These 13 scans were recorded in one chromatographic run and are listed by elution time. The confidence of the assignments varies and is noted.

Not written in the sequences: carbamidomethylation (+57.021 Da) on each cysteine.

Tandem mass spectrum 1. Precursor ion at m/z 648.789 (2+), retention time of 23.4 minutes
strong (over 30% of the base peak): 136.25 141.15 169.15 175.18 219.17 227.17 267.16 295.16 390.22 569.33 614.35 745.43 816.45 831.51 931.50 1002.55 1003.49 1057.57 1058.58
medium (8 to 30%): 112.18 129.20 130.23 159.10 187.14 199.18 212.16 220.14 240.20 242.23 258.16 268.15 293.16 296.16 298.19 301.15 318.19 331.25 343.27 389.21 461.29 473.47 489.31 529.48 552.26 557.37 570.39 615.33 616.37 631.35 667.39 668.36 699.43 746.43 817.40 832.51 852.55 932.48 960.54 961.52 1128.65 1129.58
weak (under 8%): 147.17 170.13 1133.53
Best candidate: YMAN[+0.9840]AMGPEGVR
Conf.: probable, 90%
Close rivals: -
Mods: deamidation on N4
Molecular formula: C54H85N15O18S2
Explained intensity: 36%
Matched peaks: 267.16 = a2, 1002.55 = y10, 614.35 = y6, 816.45 = y8, 745.43 = y7, 931.50 = y9, 175.18 = y1, 295.16 = b2, 1003.49 = y10 M+1, 817.40 = y8 M+1, 331.25 = y3, 557.37 = y5, 932.48 = y9 M+1, 746.43 = y7 M+1, 552.26 = b5, 615.33 = y6 M+1, 1133.53 = y11

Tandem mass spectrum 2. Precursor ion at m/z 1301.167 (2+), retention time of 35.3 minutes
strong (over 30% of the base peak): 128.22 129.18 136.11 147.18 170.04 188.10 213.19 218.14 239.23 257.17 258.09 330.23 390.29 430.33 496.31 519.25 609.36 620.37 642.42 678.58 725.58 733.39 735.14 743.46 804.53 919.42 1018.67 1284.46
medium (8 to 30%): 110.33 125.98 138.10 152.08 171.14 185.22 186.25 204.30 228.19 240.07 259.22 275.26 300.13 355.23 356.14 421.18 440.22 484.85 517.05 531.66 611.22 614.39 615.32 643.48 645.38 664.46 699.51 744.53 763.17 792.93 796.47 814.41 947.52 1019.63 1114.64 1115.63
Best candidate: LVYEHTAKGDVAALNVDALTEDQK picked at isotope +1
Conf.: confident, 98%
Close rivals: -
Mods: none
Molecular formula: C113H182N30O40
Explained intensity: 43%
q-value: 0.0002
Matched peaks: 620.37 = y5, 642.42 = b5, 743.46 = b6, 919.42 = y8, 129.18 = y1-H2O, 519.25 = y4, 678.58 = b13 2+, 136.11 = immonium Y, 735.14 = b14 2+ or y14-H2O 2+, 147.18 = y1, 804.53 = y7, 1018.67 = y9, 733.39 = y6, 213.19 = b2, 390.29 = y3, 257.17 = y2-H2O, 814.41 = b7, 1114.64 = b10, 275.26 = y2, 744.53 = b6 M+1, 796.47 = b7-H2O, 614.39 = a5, 643.48 = b5 M+1, 185.22 = a2, 1019.63 = y9 M+1

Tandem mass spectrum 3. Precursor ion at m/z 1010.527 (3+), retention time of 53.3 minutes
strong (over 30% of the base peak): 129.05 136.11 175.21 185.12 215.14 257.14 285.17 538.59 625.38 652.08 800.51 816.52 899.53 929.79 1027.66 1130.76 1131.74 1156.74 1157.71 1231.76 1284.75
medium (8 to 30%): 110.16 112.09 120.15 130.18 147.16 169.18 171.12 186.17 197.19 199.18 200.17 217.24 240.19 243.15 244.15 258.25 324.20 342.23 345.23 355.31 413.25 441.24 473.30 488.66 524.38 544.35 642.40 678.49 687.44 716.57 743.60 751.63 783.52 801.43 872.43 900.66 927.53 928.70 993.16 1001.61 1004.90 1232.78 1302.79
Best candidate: ELPPEERPAAGAVIN[+0.9840]EAKEQVQQALNAR
Conf.: possible, 45%
Close rivals: ELPPEER[+0.9840]PAAGAVINEAKEQVQQALNAR (unlikely, 20%); ELPPEERPAAGAVINEAKEQVQQALNAR picked at isotope +1 (unlikely, 5%)
Matched peaks (top candidate): 1156.74 = y10, 800.51 = y7, 215.14 = a2, 1157.71 = y10 M+1, 899.53 = y8, 1027.66 = y9, 625.38 = b18 3+, 175.21 = y1, 1284.75 = y11, 1001.61 = b9-H2O, 243.15 = b2, 342.23 = y3-H2O, 900.66 = y8 M+1, 544.35 = y5, 678.49 = y12 2+, 783.52 = y7-NH3, 801.43 = y7 M+1, 1004.90 = precursor-H2O 3+, 473.30 = y4, 993.16 = b19-H2O 2+

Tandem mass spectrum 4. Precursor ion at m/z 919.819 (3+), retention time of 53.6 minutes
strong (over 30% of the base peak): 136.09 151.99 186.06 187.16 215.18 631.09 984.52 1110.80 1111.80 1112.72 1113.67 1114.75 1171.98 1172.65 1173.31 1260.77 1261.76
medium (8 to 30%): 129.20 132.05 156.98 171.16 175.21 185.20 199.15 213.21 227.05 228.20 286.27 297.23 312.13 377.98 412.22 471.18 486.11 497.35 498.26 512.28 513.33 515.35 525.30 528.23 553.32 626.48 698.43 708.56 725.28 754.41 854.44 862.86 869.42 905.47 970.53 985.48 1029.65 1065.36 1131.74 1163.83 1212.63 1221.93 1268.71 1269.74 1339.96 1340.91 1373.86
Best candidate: TLAEGQRVEFEITN[+0.9840]GAKGPSAANVIAL
Conf.: possible, 60%
Close rivals: TLAEGQRVEFEITNGAKGPSAAN[+0.9840]VIAL (unlikely, 25%)
Same sequence; the site is what is uncertain.
Matched peaks (top candidate): 187.16 = a2, 1111.80 = y12, 1171.98 = b23 2+ or y23 2+, 215.18 = b2, 984.52 = b9, 1260.77 = b11, 631.09 = b11 2+, 1261.76 = b11 M+1, 185.20 = y2-H2O, 1131.74 = b10, 286.27 = b3, 1221.93 = b24 2+, 1373.86 = b12, 132.05 = y1, 985.48 = b9 M+1

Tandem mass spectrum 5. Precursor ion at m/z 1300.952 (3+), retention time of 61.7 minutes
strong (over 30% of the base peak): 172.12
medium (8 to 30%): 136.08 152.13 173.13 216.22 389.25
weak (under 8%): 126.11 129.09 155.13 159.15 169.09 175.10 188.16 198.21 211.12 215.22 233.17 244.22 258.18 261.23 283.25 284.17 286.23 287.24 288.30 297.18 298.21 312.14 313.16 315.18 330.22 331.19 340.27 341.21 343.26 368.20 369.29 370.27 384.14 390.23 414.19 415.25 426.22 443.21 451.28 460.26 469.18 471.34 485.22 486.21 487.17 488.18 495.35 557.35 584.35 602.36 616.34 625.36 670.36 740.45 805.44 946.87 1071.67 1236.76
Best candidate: ASLDGGTLLTNDAGEMLFAEHHFSAGPLQITTCMHR picked at isotope +2
Conf.: possible, 55%
Close rivals: -
Matched peaks: 159.15 = b2, 175.10 = y1, 312.14 = y2, 443.21 = y3, 805.44 = y6, 244.22 = a3, 602.36 = b7, 584.35 = b7-H2O

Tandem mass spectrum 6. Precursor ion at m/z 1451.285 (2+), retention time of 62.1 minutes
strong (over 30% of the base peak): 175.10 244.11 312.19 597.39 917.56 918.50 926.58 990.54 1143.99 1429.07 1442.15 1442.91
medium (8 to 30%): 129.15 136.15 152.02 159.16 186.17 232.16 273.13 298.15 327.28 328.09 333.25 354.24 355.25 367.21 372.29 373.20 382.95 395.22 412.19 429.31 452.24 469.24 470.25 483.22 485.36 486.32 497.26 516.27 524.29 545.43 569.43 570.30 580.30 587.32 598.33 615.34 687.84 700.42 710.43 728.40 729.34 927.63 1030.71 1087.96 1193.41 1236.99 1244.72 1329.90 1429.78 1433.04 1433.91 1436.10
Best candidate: GWGQSVIIGVAGSGQEISTRPFQLVTGR picked at isotope +1
Conf.: probable, 85%
Close rivals: -
Mods: none
Molecular formula: C128H206N38O39
Explained intensity: 46%
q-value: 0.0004
Matched peaks: 917.56 = y8, 1442.15 = precursor-H2O 2+, 244.11 = b2, 175.10 = y1, 918.50 = y8 M+1, 1143.99 = y22 2+, 597.39 = b6-H2O, 728.40 = b7, 333.25 = y3, 615.34 = b6, 429.31 = b4, 159.16 = immonium W, 710.43 = b7-H2O, 587.32 = a6, 1030.71 = y20 2+, 273.13 = a3, 545.43 = y5, 516.27 = b5, 1193.41 = y23 2+, 1244.72 = y11-NH3, 1236.99 = y24 2+, 412.19 = b4-NH3, 700.42 = a7, 232.16 = y2, 729.34 = b7 M+1

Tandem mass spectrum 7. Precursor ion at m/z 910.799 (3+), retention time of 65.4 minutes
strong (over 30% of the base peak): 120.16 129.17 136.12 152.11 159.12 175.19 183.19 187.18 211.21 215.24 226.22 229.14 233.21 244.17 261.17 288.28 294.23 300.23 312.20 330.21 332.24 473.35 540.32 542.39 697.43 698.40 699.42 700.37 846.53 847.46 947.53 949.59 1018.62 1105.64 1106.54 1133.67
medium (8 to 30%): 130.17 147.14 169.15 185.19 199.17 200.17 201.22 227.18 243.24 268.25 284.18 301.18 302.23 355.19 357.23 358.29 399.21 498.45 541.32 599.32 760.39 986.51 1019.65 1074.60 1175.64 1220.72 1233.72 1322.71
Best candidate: ECPKWDGLPLTLDVSATFPEGAAVR picked at isotope +1
Conf.: probable, 90%
Close rivals: -
Mods: only the fixed ones
Molecular formula: C122H189N31O38S
Explained intensity: 31%
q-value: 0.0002
Matched peaks: 699.42 = y7, 175.19 = y1, 947.53 = y9, 1105.64 = y11, 120.16 = immonium F, 473.35 = y5, 700.37 = y7 M+1, 1018.62 = y10, 159.12 = immonium W, 846.53 = y8, 1106.54 = y11 M+1, 542.39 = b9 2+, 986.51 = b8, 1220.72 = y23 2+, 399.21 = y4-NH3, 1019.65 = y10 M+1

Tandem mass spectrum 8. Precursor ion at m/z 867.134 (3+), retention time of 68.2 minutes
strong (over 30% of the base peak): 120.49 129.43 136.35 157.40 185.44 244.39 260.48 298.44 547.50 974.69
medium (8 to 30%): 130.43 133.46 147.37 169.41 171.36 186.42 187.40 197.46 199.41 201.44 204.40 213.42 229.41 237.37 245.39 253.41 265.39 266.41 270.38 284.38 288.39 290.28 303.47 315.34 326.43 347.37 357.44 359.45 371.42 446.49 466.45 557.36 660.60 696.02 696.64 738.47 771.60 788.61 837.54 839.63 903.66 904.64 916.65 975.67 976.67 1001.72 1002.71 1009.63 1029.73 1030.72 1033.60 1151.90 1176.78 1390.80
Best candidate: ALIVTDRFLFNN[+0.9840]GYADQITSVLK
Conf.: likely, 70%
Close rivals: ALIVTDRFLFNNGYADQITSVLK picked at isotope +1 (unlikely, 15%); ALIVTDRFLFN[+0.9840]NGYADQITSVLK (unlikely, 10%)
Matched peaks (top candidate): 136.35 = immonium Y, 185.44 = b2, 157.40 = a2, 298.44 = b3, 974.69 = y9, 120.49 = immonium F, 547.50 = y5, 260.48 = y2, 975.67 = y9 M+1, 903.66 = y8, 147.37 = y1, 446.49 = y4, 1029.73 = b9, 359.45 = y3, 270.38 = a3, 1151.90 = y20 2+, 1030.72 = b9 M+1, 660.60 = y6, 1176.78 = b10 or y11-H2O, 788.61 = y7, 904.64 = y8 M+1, 916.65 = b8, 771.60 = y7-NH3

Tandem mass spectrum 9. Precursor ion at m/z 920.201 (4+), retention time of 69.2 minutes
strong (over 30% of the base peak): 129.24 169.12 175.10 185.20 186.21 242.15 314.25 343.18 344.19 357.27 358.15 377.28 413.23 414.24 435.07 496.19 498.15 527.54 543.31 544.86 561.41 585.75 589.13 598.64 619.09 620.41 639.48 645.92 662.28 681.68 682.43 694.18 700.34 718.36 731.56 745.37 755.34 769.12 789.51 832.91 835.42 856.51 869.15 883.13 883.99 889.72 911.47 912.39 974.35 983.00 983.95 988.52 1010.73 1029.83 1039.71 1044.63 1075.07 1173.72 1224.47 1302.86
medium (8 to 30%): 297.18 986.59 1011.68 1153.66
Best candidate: LAEVTGFPCVPAEDLIEATSDCGAYVMVHGALKR picked at isotope +1
Conf.: probable, 90%
Close rivals: -
Mods: only the fixed ones
Molecular formula: C160H254N42O51S3
Explained intensity: 21%
Matched peaks: 1039.71 = y19 2+, 718.36 = b7, 314.25 = b3, 681.68 = y6, 175.10 = y1, 983.00 = y18 2+, 413.23 = b4, 911.47 = y8, 185.20 = b2, 1173.72 = y10, 1010.73 = y9, 1153.66 = y21 2+ or b11-H2O, 297.18 = b3-NH3

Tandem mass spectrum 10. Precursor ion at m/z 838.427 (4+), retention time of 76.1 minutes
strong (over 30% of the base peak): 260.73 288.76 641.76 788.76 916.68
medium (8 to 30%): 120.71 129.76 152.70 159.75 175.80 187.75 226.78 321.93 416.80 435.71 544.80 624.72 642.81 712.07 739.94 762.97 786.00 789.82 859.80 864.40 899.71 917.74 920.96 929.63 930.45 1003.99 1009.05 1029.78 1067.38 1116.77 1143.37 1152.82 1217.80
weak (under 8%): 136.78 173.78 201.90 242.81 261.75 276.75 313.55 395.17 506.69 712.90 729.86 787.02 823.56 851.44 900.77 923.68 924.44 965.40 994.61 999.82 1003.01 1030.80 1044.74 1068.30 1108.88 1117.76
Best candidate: TWFAADKTGFHMLHTLFQ[+0.9840]TSLQFPQIQR
Conf.: possible, 40%
Close rivals: TWFAADKTGFHMLHTLFQTSLQFPQIQ[+0.9840]R (unlikely, 15%); TWFAADKTGFHMLHTLFQTSLQFPQ[+0.9840]IQR (unlikely, 15%); TWFAADKTGFHMLHTLFQTSLQFPQIQR picked at isotope +1 (unlikely, 10%)
Matched peaks (top candidate): 641.76 = y5, 788.76 = y6, 916.68 = y7, 642.81 = y5 M+1, 917.74 = y7 M+1, 789.82 = y6 M+1, 1029.78 = y8, 899.71 = y7-NH3, 864.40 = b15-H2O 2+, 1152.82 = b20-H2O 2+, 1116.77 = y9, 929.63 = b16 2+, 1217.80 = y10, 1117.76 = y9 M+1, 900.77 = y7-NH3 M+1, 1030.80 = y8 M+1, 395.17 = y6 2+, 1108.88 = b10-NH3

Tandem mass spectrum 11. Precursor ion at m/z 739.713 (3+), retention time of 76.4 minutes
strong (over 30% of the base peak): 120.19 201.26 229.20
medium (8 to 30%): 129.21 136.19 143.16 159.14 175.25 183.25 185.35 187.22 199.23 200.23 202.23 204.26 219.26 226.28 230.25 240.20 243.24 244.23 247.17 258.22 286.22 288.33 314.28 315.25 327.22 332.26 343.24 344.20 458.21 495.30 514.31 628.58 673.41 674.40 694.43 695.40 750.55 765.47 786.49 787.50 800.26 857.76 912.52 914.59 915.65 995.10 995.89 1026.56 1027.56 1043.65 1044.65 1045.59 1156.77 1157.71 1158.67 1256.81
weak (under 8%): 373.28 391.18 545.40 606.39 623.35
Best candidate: DLGSMDVNEVIEKLQ[+0.9840]QEIR
Conf.: possible, 45%
Close rivals: DLGSMDVN[+0.9840]EVIEKLQQEIR (unlikely, 25%); DLGSMDVNEVIEKLQQEIR picked at isotope +1 (unlikely, 5%)
Matched peaks (top candidate): 201.26 = a2, 229.20 = b2, 1157.71 = y9, 800.26 = y13 2+, 1044.65 = y8, 995.10 = y17 2+, 288.33 = y2, 175.25 = y1, 286.22 = b3, 857.76 = y14 2+, 787.50 = y6, 915.65 = y7, 750.55 = y12 2+, 258.22 = a3, 1256.81 = y10, 674.40 = y5, 1045.59 = y8 M+1, 1158.67 = y9 M+1, 373.28 = b4, 545.40 = y4

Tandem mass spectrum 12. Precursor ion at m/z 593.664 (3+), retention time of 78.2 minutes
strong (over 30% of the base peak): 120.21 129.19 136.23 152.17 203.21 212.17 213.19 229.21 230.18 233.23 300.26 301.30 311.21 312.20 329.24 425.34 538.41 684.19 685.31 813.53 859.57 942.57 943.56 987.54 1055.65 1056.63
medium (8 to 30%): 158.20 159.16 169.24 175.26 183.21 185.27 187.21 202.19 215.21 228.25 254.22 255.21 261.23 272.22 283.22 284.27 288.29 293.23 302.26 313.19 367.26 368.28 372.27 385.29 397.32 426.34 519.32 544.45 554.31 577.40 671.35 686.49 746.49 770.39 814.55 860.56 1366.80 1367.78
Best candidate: LN[+0.9840]ALPDVLEQFIHLR
Conf.: probable, 90%
Close rivals: -
Mods: deamidation on N2
Molecular formula: C82H131N21O23
Explained intensity: 37%
Matched peaks: 684.19 = y11 2+, 213.19 = y3 2+, 425.34 = y3, 942.57 = y7, 300.26 = b3, 813.53 = y6, 120.21 = immonium F, 212.17 = b2-NH3, 1055.65 = y8, 229.21 = b2, 538.41 = y4, 385.29 = a4, 175.26 = y1, 288.29 = y2, 746.49 = b13 2+, 283.22 = b3-NH3, 519.32 = y8-H2O 2+, 1366.80 = y11, 1367.78 = y11 M+1, 158.20 = y1-NH3, 272.22 = a3

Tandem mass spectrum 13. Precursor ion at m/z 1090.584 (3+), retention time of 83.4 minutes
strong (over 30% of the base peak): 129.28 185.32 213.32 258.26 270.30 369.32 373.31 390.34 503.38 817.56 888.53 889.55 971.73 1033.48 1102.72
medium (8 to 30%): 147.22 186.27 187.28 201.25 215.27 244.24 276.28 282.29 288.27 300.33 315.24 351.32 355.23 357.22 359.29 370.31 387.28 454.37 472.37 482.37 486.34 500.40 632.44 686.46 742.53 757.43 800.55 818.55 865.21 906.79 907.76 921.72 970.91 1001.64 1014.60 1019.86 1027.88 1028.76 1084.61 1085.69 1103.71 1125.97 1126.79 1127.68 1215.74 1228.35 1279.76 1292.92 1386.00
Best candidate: VLSSIADKLQAGERDLDEIITIAGQELNEK picked at isotope +1
Conf.: likely, 75%
Close rivals: VLSSIADKLQ[+0.9840]AGERDLDEIITIAGQELNEK (unlikely, 10%)
Deamidation and a 13C precursor both add about 1 Da.
Matched peaks (top candidate): 185.32 = a2, 213.32 = b2, 888.53 = y8, 390.34 = y3, 369.32 = b4-H2O, 817.56 = y7, 503.38 = y4, 1102.72 = y10, 258.26 = y2-H2O, 889.55 = y8 M+1, 129.28 = y1-H2O, 373.31 = y3-NH3, 906.79 = b17 2+, 300.33 = b3, 1027.88 = b19 2+, 387.28 = b4, 632.44 = y5, 1103.71 = y10 M+1, 276.28 = y2, 818.55 = y7 M+1, 1001.64 = y9, 482.37 = b5-H2O, 1228.35 = y22 2+, 282.29 = b3-H2O, 1019.86 = y28 3+, 686.46 = b7, 147.22 = y1, 500.40 = b5, 800.55 = y7-NH3, 742.53 = y6-H2O, 1215.74 = y11, 486.34 = y4-NH3, 370.31 = b4-H2O M+1

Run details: The sample originates from Escherichia coli. Sample conditions: material: cell pellet; medium: Mueller-Hinton II broth; time: overnight culture. The sample was digested using trypsin. Recorded with HCD fragmentation (instrument: Orbitrap Fusion Lumos). Fragment tolerance: 0.5 m/z.